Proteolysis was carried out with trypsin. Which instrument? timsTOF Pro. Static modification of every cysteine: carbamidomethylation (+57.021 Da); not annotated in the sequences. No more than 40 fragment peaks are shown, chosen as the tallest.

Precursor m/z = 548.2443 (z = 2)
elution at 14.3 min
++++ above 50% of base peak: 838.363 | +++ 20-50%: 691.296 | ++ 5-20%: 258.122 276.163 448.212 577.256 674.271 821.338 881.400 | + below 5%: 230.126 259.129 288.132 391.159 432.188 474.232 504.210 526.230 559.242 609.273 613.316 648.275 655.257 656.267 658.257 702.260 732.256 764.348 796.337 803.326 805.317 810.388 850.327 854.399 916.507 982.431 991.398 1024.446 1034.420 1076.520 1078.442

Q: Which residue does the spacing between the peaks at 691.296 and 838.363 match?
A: Gap: 147.067 | Match: phenylalanine (F) | Residue mass: 147.068

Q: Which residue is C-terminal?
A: R (arginine).

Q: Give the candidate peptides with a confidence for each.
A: AWFNEGDTR [near certain]

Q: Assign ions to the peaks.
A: 230.13 = a2 | 258.12 = b2 | 276.16 = y2 | 391.16 = internal FNE | 448.21 = y4 | 504.21 = y8-NH3(2+) | 559.24 = y5-H2O | 577.26 = y5 | 648.28 = b5 | 674.27 = y6-NH3 | 691.30 = y6 | 821.34 = y7-NH3 | 838.36 = y7 | 1024.45 = y8

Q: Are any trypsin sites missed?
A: It has none.